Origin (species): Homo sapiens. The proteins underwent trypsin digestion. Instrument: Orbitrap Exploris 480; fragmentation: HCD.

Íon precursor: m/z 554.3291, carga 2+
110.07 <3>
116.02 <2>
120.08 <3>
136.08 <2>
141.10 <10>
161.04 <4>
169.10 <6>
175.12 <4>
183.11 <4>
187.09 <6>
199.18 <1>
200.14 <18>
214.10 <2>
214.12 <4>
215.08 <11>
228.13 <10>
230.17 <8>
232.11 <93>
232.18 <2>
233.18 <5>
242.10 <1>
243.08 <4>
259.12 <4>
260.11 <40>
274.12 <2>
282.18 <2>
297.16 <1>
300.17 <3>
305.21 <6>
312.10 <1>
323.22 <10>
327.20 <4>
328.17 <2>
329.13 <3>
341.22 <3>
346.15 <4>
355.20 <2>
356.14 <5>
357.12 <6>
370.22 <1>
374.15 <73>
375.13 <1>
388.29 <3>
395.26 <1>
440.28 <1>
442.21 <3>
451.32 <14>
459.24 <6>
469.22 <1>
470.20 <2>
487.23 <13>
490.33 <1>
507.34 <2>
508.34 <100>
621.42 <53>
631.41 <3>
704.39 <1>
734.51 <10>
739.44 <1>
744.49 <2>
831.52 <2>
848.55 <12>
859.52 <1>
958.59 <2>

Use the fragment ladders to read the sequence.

The 2+ precursor at m/z 554.3291 corresponds to a neutral mass of 1106.644 Da.

With water plus a proton (19.018) as the starting point, the y ladder from the C-terminus reads:
y1 451.32: +432.30 = K(+304.21)
y2 508.34: +57.02 = G
y3 621.42: +113.08 = L/I
y4 734.51: +113.09 = L/I
y5 848.55: +114.04 = N
From the final y ion to the whole peptide (MH+): 259.10 = a mass that would fit C(+57.02) + V, or M + Q

Here is the b series, read from the N-terminus and starting from a proton (1.007):
b2 260.11: +259.10 = a mass that would fit C(+57.02) + V, or M + Q
b3 374.15: +114.04 = N
b4 487.23: +113.08 = L/I
Last b -> MH+ - H2O (whole peptide): 602.41 = residues left unassigned

These steps get as far as [259.10 Da]NLLGK(+304.21), leaving the gaps open. I and L are not distinguished.

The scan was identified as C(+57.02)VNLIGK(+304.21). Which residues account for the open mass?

259.10 Da is C(+57.02)V, whose residues add up to 259.099.
Whole peptide: calculated 1106.644 Da, measured 1106.644.

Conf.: 99%
Fragment matches:
y1	451.32
y2	508.34
y3	621.42
y4	734.51
y5	848.55
b2	260.11
b3	374.15
b4	487.23
y2-H2O	490.33
y5-NH3	831.52
b2-H2O	242.10
b3-H2O	356.14
b3-NH3	357.12
b4-H2O	469.22
b4-NH3	470.20
a2	232.11
a3	346.15
a4	459.24
int. NL-CO	200.14
int. VN	214.12
int. NL	228.13
int. VNL	327.20
int. NLI	341.22
int. VNLI	440.28
whole tag	305.21